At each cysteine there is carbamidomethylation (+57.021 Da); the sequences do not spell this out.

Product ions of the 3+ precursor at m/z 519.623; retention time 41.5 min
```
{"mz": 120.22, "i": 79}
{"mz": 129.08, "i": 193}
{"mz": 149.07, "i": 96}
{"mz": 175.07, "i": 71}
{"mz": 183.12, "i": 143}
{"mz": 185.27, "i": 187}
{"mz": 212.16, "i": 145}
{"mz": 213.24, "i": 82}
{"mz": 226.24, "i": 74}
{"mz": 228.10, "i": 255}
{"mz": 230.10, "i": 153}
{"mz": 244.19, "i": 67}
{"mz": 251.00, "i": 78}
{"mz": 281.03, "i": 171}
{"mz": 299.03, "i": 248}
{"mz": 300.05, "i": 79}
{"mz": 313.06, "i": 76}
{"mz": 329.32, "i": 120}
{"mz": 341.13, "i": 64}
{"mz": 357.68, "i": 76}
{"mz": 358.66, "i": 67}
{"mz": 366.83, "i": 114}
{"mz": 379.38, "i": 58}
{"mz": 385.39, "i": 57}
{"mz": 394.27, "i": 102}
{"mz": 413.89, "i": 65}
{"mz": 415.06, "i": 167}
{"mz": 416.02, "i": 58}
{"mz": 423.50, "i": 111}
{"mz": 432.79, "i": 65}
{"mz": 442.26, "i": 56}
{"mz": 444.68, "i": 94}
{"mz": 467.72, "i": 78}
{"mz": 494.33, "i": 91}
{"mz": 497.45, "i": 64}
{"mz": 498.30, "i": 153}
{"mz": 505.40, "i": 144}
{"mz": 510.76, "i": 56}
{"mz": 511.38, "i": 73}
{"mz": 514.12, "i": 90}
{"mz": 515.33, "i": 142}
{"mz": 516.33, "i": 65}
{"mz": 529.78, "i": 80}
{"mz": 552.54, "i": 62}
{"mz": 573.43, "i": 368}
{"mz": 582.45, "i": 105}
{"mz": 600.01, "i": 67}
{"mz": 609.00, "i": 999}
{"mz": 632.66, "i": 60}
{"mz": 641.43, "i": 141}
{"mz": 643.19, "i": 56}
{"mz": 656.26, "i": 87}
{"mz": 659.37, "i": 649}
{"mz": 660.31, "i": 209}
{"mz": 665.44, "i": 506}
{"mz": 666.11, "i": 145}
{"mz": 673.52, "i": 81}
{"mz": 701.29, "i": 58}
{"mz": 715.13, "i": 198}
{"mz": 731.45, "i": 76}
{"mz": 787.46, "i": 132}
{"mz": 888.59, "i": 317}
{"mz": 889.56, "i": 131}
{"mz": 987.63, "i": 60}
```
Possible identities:
* GAVIASAVTKPSNWR: firm
Elemental formula: C69H113N21O20
Monoisotopic mass: 1555.8471 Da
Share of listed intensity explained: 53%
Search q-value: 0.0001
Taxon: Methylorubrum extorquens
Precursor neutral mass: 1555.847 Da
Order not shown by the fragments: G1-A2, S12-W14
Ions assigned:
```
{"mz": 120.22, "i": 79} unassigned
{"mz": 129.08, "i": 193} b2+
{"mz": 149.07, "i": 96} unassigned
{"mz": 175.07, "i": 71} y1+
{"mz": 183.12, "i": 143} unassigned
{"mz": 185.27, "i": 187} unassigned
{"mz": 212.16, "i": 145} unassigned
{"mz": 213.24, "i": 82} unassigned
{"mz": 226.24, "i": 74} unassigned
{"mz": 228.10, "i": 255} b3+
{"mz": 230.10, "i": 153} unassigned
{"mz": 244.19, "i": 67} unassigned
{"mz": 251.00, "i": 78} unassigned
{"mz": 281.03, "i": 171} unassigned
{"mz": 299.03, "i": 248} unassigned
{"mz": 300.05, "i": 79} unassigned
{"mz": 313.06, "i": 76} unassigned
{"mz": 329.32, "i": 120} unassigned
{"mz": 341.13, "i": 64} b4+
{"mz": 357.68, "i": 76} unassigned
{"mz": 358.66, "i": 67} unassigned
{"mz": 366.83, "i": 114} unassigned
{"mz": 379.38, "i": 58} unassigned
{"mz": 385.39, "i": 57} unassigned
{"mz": 394.27, "i": 102} b5-H2O+ or y6++
{"mz": 413.89, "i": 65} unassigned
{"mz": 415.06, "i": 167} unassigned
{"mz": 416.02, "i": 58} unassigned
{"mz": 423.50, "i": 111} unassigned
{"mz": 432.79, "i": 65} unassigned
{"mz": 442.26, "i": 56} unassigned
{"mz": 444.68, "i": 94} y7++
{"mz": 467.72, "i": 78} unassigned
{"mz": 494.33, "i": 91} y8++
{"mz": 497.45, "i": 64} unassigned
{"mz": 498.30, "i": 153} b11++
{"mz": 505.40, "i": 144} unassigned
{"mz": 510.76, "i": 56} unassigned
{"mz": 511.38, "i": 73} unassigned
{"mz": 514.12, "i": 90} unassigned
{"mz": 515.33, "i": 142} unassigned
{"mz": 516.33, "i": 65} unassigned
{"mz": 529.78, "i": 80} y9++
{"mz": 552.54, "i": 62} unassigned
{"mz": 573.43, "i": 368} y10++
{"mz": 582.45, "i": 105} unassigned
{"mz": 600.01, "i": 67} unassigned
{"mz": 609.00, "i": 999} y11++
{"mz": 632.66, "i": 60} unassigned
{"mz": 641.43, "i": 141} y5-H2O+ or a8+
{"mz": 643.19, "i": 56} unassigned
{"mz": 656.26, "i": 87} unassigned
{"mz": 659.37, "i": 649} y5+
{"mz": 660.31, "i": 209} y5+ isotope
{"mz": 665.44, "i": 506} y12++
{"mz": 666.11, "i": 145} unassigned
{"mz": 673.52, "i": 81} unassigned
{"mz": 701.29, "i": 58} unassigned
{"mz": 715.13, "i": 198} y13++
{"mz": 731.45, "i": 76} unassigned
{"mz": 787.46, "i": 132} y6+
{"mz": 888.59, "i": 317} y7+
{"mz": 889.56, "i": 131} y7+ isotope
{"mz": 987.63, "i": 60} y8+
```

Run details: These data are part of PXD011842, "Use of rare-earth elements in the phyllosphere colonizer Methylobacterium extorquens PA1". Origin (species): Methylorubrum extorquens PA1. Experimental condition: strain: PA1; material: bacterial cells. Proteolysis was carried out with trypsin. Which instrument and fragmentation? Orbitrap Fusion and HCD. Fragment masses are of low resolution, good to about 0.5 m/z.